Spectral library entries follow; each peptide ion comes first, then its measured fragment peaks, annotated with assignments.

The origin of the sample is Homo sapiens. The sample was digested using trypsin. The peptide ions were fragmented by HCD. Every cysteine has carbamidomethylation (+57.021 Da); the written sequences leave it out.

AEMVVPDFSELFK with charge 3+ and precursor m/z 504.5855
102.055, 16 immonium E
104.053, 17 immonium M
120.081, 100 immonium F
129.102, 20 y1-H2O
130.086, 14 y1-NH3
133.085, 9
147.112, 29 y1
155.081, 10
158.100, 3
171.112, 8
171.148, 6 internal VV-CO
173.092, 43 a2
185.092, 16 internal PD-CO
199.143, 5 internal VV
201.087, 74 b2
203.121, 35 internal MV-CO
207.111, 3 internal FS-CO
213.086, 43 internal PD
217.081, 14 internal SE
231.116, 36 internal MV
233.163, 7 internal LF-CO
235.107, 8 internal FS
248.160, 6
251.637, 6
255.132, 7
261.089, 8 internal EM
261.159, 6 internal LF
287.105, 8
294.180, 37 y2
300.155, 10
304.132, 3 a3
312.154, 8 internal VPD
314.149, 5
330.159, 9
332.127, 89 b3
342.146, 7 internal EMV-H2O
346.138, 3 internal FSE-H2O
360.156, 13 internal EMV
364.149, 6 internal FSE
386.171, 6
403.200, 27 a4
407.266, 18 y3
431.194, 56 b4
447.185, 3 internal PDFS
459.224, 6 internal EMVV
477.233, 7 internal FSEL
482.739, 10 y8-H2O++
491.747, 49 y8++
502.267, 7 a5
530.262, 13 b5
536.308, 17 y4
558.219, 6
576.224, 7 internal PDFSE
623.339, 38 y5
655.305, 7
661.309, 7
671.300, 6
689.307, 8
770.408, 37 y6
784.350, 5
885.432, 39 y7
964.472, 7 y8-H2O
982.487, 37 y8
1081.550, 6 y9
Assignment confidence: almost certain, 99%

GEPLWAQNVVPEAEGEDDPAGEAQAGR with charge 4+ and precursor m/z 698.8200
141.066, 7
141.102, 6 internal PA-CO
159.076, 12 a2
169.097, 8 internal PA
175.119, 7 y1
183.149, 7 internal PL-CO
187.071, 23 b2
199.108, 15 internal EP-CO
199.180, 24
211.144, 6 internal PL
227.103, 31 internal EP
227.175, 25
232.140, 11 y2
284.124, 9 b3
298.140, 27 internal PEA
303.177, 20 y3
355.160, 6 internal PAGE
391.222, 8
397.218, 12
405.219, 9
413.214, 8 internal AQNV
427.183, 23 internal PEAE
428.717, 38 y9++
431.236, 24 y4
466.245, 6
468.262, 10 internal PLWA
470.681, 7
502.273, 56 y5
583.284, 14 b5
596.319, 13 internal PLWAQ
599.292, 7
613.242, 12 internal PEAEGE
631.316, 19 y6
654.324, 8 b6
688.337, 100 y7
693.337, 10
710.360, 20 internal PLWAQN
728.273, 15
734.386, 10
759.374, 31 y8
784.908, 9
809.429, 27
825.287, 12
841.934, 15
842.435, 17
842.947, 6
843.299, 68
849.863, 36 y17++
856.426, 89 y9
868.941, 7
877.449, 28
896.427, 16 b8
908.497, 9
933.991, 26
971.459, 13 y10
978.466, 10 b9-NH3
995.495, 27 b9
1011.391, 6
1077.542, 7 b10-NH3
1086.477, 13 y11
1094.564, 17 b10
1272.546, 16 y13
1401.576, 6 y14
1472.623, 8 y15
Assignment confidence: highly likely, 90%

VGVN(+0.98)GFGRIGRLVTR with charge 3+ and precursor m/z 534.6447
120.081, 17 immonium F
129.102, 12 a2
130.086, 2
136.076, 7
147.112, 3
157.097, 8 b2
159.091, 3
171.113, 5
173.129, 4
175.119, 8 y1
177.102, 5
181.097, 2
199.108, 22
201.123, 4
205.097, 2
210.025, 4
211.143, 2
215.139, 2
226.117, 2
233.147, 5
242.149, 3
243.134, 2
263.139, 10
276.166, 2 y2
312.192, 11
330.202, 57
411.250, 100
434.258, 3
434.591, 3
434.920, 2
443.917, 4
449.593, 41 y12+++
482.616, 9 y13+++
488.318, 3 y4
501.623, 9 y14+++
505.814, 5 y9-NH3++
516.279, 3
519.973, 3
528.643, 10 precursor-H2O+++
557.810, 2 b11++
570.359, 2
579.349, 2 y10-NH3++
595.358, 2
595.838, 3
607.858, 10 y11-NH3++
616.372, 10 y11++
643.868, 2
644.364, 2
652.876, 2
656.367, 3
664.881, 6 y12-H2O++
665.374, 25 y12-NH3++
673.884, 20 y12++
714.413, 3 b14++
714.905, 7 y13-NH3++
721.915, 3
723.416, 5 y13++
729.406, 7
730.917, 2
734.411, 3
742.922, 6 y14-H2O++
743.418, 22 y14-NH3++
751.929, 13 y14++
809.365, 3
Assignment confidence: almost certain, 99%